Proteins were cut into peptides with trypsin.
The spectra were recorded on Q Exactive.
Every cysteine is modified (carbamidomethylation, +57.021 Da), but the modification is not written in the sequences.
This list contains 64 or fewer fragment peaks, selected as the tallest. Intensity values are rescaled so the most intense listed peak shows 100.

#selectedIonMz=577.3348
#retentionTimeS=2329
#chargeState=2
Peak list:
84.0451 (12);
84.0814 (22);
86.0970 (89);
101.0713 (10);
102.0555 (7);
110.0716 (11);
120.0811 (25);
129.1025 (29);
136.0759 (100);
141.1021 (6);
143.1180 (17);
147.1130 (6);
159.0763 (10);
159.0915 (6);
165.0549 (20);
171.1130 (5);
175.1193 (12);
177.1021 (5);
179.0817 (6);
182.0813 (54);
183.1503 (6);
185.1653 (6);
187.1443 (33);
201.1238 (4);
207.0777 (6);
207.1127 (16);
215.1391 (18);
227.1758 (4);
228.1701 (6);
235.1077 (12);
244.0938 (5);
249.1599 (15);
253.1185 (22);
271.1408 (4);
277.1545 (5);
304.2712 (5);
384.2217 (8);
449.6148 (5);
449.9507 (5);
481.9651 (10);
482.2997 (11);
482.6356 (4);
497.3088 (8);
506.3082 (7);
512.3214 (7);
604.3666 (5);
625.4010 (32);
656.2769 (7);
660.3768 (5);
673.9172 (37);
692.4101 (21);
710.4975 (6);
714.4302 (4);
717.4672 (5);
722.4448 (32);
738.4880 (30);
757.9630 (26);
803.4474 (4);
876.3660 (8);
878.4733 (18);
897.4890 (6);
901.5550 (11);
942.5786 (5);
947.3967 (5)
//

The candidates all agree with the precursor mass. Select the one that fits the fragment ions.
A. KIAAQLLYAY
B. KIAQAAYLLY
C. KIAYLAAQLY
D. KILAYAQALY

KIAAQLLYAY, candidate A. Matched b and y ions per candidate: 6 for A, 2 for B, 1 for C and 1 for D.

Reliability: 99%
Matched peaks: imm. Y at 136.0759, imm. L/I at 86.0970, y1 at 182.0813, b6 at 625.4010, b7 at 738.4880, y2 at 253.1185, imm. K-NH3 at 84.0814, imm. Q-NH3 at 84.0451, y2-H2O at 235.1077, b8 at 901.5550, imm. Q at 101.0713, IAAQ internal at 384.2217, b5 at 512.3214, a7 at 710.4975, AAQ internal at 271.1408